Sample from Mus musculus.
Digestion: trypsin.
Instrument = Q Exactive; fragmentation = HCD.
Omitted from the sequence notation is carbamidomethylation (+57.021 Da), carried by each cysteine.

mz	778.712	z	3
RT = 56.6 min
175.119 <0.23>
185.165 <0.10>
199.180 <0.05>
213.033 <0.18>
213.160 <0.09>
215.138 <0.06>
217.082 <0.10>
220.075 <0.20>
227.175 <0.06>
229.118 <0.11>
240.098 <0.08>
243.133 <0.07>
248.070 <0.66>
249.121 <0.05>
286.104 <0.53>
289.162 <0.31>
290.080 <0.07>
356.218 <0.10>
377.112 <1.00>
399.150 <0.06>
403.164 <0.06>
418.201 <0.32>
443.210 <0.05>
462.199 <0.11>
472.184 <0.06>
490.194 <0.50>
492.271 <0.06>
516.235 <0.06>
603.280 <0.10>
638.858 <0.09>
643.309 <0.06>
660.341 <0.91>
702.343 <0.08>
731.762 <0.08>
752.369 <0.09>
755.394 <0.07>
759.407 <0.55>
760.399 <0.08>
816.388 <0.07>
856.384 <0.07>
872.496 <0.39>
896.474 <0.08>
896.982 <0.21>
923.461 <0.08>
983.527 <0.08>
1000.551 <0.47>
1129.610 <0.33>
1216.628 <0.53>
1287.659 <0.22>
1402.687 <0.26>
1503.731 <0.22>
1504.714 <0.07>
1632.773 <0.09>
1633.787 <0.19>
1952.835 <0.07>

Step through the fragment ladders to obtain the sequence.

The 3+ precursor at m/z 778.712 corresponds to a neutral mass of 2333.114 Da.

y ions read from the C-terminal end; the starting point is water plus a proton (19.018):
y1 175.119: +156.101 = R
y2 289.162: +114.043 = N
y3 418.201: +129.039 = E
y? 660.341: +242.140 = a gap (could be E + L/I, or K + N, in either order)
y? 759.407: +99.066 = V
y? 872.496: +113.089 = L/I
y? 1000.551: +128.055 = Q
y? 1129.610: +129.059 = E
y? 1216.628: +87.018 = S
y? 1287.659: +71.031 = A
y? 1402.687: +115.028 = D
y? 1503.731: +101.044 = T
y? 1632.773: +129.042 = E
Going from the last y ion to the whole peptide (MH+): 701.35 = a stretch that the mass alone does not identify

b series (read from the N-terminus; start 1.007, a proton):
b2 248.070: +247.063 = a gap (could be C(+57.02) + S, in either order)
b3 377.112: +129.042 = E
b4 490.194: +113.082 = L/I
b5 603.280: +113.086 = L/I
b6 702.343: +99.063 = V

Partial sequence: [247.063]ELLVETDASEQLV[242.140]ENR. Leu and Ile weigh the same, so both are written L.

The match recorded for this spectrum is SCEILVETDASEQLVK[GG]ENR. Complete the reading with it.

247.063 = SC[Carbamidomethyl] (calculated 247.063)
242.140 = K[GG] (calculated 242.138)
Calculated mass 2333.117 Da; observed 2333.114 Da.

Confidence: almost certain, 99%
Assignments: 377.112: b3, 660.341: y4, 248.070: b2, 759.407: y5, 1216.628: y9, 490.194: b4, 1000.551: y7, 872.496: y6, 1129.610: y8, 418.201: y3, 289.162: y2, 1402.687: y11, 175.119: y1, 1287.659: y10, 1503.731: y12, 220.075: a2, 229.118: int(VE), 462.199: a4, 603.280: b5, 217.082: int(TD), 185.165: int(LV-CO), 356.218: int(EIL), 752.369: y12(2+), 1632.773: y13, 213.160: int(LV), 702.343: b6, 983.527: y7-NH3, 243.133: int(EI), 290.080: int(CE), 492.271: y7-NH3(2+), 643.309: y4-NH3, 472.184: b4-H2O, 227.175: int(IL), 215.138: int(EI-CO), 403.164: int(CEI), 199.180: int(IL-CO)